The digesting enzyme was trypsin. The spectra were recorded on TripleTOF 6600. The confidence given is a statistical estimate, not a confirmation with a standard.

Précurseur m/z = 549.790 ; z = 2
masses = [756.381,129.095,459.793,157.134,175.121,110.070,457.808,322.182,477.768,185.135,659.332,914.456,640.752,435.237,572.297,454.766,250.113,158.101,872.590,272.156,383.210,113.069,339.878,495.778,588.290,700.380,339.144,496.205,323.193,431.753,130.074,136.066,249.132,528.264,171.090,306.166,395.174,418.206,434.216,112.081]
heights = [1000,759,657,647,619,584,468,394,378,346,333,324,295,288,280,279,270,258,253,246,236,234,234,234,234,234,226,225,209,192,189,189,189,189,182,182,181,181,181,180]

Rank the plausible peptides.
AIGTPAHEFR - 99%

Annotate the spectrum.
756.381 = y6; 157.134 = a2; 175.121 = y1; 110.070 = imm H; 322.182 = y2; 659.332 = y5; 914.456 = y8; 588.290 = y4

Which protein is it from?
Large ribosomal subunit protein uL29 (rpmC, Q8NSZ9), residues 2 to 11.

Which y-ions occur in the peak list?
y1, y2, y4, y5, y6 and y8.

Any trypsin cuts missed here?
No site was missed.

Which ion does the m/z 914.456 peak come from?
m/z 914.456 = y8; the last 8 residues (GTPAHEFR), charge 1+.